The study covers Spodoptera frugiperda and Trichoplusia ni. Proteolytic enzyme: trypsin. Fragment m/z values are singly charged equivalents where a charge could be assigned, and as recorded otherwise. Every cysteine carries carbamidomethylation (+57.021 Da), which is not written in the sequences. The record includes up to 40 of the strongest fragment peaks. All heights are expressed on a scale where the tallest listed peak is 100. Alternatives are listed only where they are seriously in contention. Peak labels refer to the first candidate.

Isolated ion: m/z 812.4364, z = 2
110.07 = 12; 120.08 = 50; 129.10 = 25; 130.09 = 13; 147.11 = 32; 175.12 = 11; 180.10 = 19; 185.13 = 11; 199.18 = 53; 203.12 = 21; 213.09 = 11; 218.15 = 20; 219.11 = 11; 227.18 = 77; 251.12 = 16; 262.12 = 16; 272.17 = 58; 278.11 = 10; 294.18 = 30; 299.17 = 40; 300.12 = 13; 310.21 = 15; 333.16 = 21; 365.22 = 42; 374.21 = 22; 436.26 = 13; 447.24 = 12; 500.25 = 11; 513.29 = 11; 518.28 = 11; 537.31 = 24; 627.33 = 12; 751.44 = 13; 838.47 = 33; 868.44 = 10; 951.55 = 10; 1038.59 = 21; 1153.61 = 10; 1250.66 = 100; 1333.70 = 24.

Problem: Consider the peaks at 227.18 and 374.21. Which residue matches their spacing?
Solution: Observed 147.03, residue mass 147.04, matched to methionine (M) with oxidation.

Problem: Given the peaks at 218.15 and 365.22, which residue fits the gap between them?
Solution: For a gap of 147.07, the match is phenylalanine (F), with residue mass 147.07.

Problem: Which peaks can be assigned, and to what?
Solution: [(147.11, "y1 +K"), (218.15, "y2 +A"), (365.22, "y3 +F"), (436.26, "y4 +A"), (537.31, "y5 +T"), (751.44, "y7 +TL"), (838.47, "y8 +S"), (951.55, "y9 +L"), (1038.59, "y10 +S"), (1153.61, "y11 +D"), (1250.66, "y12 +P"), (227.18, "b2 +LL"), (374.21, "b3 +M[+15.9949]"), (129.10, "y1-H2O"), (130.09, "y1-NH3"), (1333.70, "y13-CH4SO"), (310.21, "b3-CH4SO"), (199.18, "a2"), (213.09, "int PD"), (219.11, "int AF"), (300.12, "int PDS"), (120.08, "immonium F")]

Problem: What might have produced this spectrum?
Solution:
- LLM[+15.9949]PDSLSTLTAFAK (99%)

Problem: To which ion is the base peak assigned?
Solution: m/z 1250.66 represents y12, namely the last 12 residues (PDSLSTLTAFAK), charge 1+.

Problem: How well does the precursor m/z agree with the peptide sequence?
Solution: The m/z should be 812.4367 in theory, so the error is -0.4 ppm.

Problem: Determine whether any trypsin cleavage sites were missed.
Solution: None present.